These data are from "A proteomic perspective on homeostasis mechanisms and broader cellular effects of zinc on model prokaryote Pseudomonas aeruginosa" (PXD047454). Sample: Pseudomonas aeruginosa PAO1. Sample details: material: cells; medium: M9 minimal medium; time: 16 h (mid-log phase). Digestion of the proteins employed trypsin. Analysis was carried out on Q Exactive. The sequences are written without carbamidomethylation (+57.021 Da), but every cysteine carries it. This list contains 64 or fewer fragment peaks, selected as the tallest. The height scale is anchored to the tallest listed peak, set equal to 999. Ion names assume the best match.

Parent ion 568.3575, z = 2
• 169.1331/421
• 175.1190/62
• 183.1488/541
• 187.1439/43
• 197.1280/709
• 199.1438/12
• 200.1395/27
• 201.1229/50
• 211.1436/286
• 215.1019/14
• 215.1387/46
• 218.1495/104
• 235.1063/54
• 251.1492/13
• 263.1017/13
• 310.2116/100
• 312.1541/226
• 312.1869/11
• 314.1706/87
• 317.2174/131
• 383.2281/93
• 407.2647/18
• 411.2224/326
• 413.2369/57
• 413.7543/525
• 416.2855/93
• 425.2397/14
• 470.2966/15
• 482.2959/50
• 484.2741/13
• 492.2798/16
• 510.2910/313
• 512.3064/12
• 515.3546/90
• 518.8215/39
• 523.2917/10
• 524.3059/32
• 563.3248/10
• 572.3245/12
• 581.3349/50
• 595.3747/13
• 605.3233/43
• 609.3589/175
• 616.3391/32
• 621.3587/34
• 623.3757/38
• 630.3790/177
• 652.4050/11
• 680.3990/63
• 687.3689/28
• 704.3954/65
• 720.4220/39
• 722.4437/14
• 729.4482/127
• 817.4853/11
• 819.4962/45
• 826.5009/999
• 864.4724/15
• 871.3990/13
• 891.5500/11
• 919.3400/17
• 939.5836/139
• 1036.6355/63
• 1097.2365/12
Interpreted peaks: y2+ (218.1495); y3+ (317.2174); y4+ (416.2855); y5+ (515.3546); y6+ (630.3790); y7+ (729.4482); y8+ (826.5009); y8++ (413.7543); y9+ (939.5836); y9++ (470.2966); y10+ (1036.6355); y10++ (518.8215); b2+ (197.1280); b3+ (310.2116); b4+ (407.2647); b6+ (621.3587); b7+ (720.4220); b8+ (819.4962); y2-H2O+ (200.1395); y2-NH3+ (201.1229); a2+ (169.1331); internal-PL-CO (183.1488); internal-VV (199.1438); internal-PL (211.1436); internal-VD (215.1019); internal-PVD (312.1541); internal-VDV (314.1706); internal-PVDV (411.2224); internal-VDVV (413.2369); internal-LPVD (425.2397); internal-PVDVV (510.2910); internal-PVDVVV (609.3589)
Likeliest peptide: VPLPVDVVVAK [99%]
Molecular formula: C54H94N12O14; Calculated monoisotopic mass: 1134.7012 Da; Measured neutral mass: 1134.700 Da